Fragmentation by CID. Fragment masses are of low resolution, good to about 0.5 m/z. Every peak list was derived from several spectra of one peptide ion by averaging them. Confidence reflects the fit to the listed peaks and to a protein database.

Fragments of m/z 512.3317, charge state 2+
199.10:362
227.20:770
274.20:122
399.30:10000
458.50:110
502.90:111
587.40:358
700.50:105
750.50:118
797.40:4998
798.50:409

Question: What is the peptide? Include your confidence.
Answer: ILPIEAIVR (confidence 0.99)

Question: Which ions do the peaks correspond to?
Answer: [(399.30, "y7²⁺"), (797.40, "y7"), (227.20, "b2"), (798.50, "y7 iso1"), (199.10, "a2"), (587.40, "y5"), (274.20, "y2"), (750.50, "b7"), (700.50, "y6")]